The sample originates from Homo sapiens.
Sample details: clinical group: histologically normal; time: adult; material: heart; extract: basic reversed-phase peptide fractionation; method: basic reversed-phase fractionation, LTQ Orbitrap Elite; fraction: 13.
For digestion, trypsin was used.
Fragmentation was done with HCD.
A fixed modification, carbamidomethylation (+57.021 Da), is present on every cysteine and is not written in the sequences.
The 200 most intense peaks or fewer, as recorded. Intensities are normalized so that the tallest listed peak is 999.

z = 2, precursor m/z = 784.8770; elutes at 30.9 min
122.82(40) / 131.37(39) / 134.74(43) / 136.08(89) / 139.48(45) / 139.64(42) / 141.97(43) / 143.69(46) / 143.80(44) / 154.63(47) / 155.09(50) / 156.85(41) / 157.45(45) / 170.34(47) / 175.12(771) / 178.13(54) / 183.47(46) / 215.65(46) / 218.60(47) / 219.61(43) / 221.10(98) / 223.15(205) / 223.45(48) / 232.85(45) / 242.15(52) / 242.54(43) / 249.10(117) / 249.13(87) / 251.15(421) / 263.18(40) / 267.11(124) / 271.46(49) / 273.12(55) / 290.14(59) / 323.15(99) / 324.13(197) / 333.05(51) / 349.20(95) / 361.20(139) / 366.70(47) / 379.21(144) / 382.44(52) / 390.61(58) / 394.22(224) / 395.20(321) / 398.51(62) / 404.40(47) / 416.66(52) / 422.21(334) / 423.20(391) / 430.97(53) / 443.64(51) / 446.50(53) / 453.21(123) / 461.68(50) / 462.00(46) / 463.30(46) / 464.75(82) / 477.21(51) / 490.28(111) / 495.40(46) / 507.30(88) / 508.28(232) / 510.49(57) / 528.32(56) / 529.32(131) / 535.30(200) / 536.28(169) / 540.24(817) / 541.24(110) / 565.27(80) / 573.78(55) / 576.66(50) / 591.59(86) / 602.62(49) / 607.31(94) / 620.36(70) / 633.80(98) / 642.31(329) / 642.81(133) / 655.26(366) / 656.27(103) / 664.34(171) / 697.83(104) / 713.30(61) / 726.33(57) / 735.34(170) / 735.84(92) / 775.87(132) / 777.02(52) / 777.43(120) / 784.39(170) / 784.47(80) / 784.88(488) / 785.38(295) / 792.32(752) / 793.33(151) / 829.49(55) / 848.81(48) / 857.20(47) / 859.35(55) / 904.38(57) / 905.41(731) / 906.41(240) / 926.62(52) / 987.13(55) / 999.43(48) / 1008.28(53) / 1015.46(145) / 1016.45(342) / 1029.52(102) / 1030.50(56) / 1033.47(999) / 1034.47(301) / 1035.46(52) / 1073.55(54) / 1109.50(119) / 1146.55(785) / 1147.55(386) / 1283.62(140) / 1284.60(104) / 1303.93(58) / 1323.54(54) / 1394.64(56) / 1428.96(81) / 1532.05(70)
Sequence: VGQ[Deamidated]HLQLHDSYDR
Probability correct: 0.99
Mods: deamidation on Q3 | Chemical formula: C67H101N21O23 | Calculated monoisotopic mass: 1567.7379 Da | Cleavages seen: 11 of 12 | From protein: Myosin-binding protein C, cardiac-type (MYBPC3, Q14896) | Position in protein: 203-215 | Measured neutral mass: 1567.739 Da | Stretches of unproven order: G2-Q3
Annotated peaks:
136.08 → immonium Y
175.12 → y1
223.15 → int. HL-28
242.15 → int. LQ
251.15 → int. HL
267.11 → int. Q[Deamidated]H
273.12 → y2-17
290.14 → y2
324.13 → int. GQ[Deamidated]H
379.21 → int. HLQ
395.20 → a4
423.20 → b4
453.21 → y3
508.28 → a5
536.28 → b5
540.24 → y4
541.24 → y4 isotope
565.27 → y9-17^2
573.78 → y9^2
633.80 → y10-17^2
642.31 → y10^2
642.81 → y10^2 isotope
655.26 → y5
656.27 → y5 isotope
664.34 → b6
697.83 → b12^2
726.33 → y12-18^2
735.34 → y12^2
735.84 → y12^2 isotope
775.87 → parent-18^2
777.43 → b7
784.88 → parent^2
785.38 → parent^2 isotope
792.32 → y6
793.33 → y6 isotope
905.41 → y7
906.41 → y7 isotope
1015.46 → y8-18
1016.45 → y8-17
1029.52 → b9
1033.47 → y8
1034.47 → y8 isotope
1146.55 → y9
1147.55 → y9 isotope
1283.62 → y10
1394.64 → b12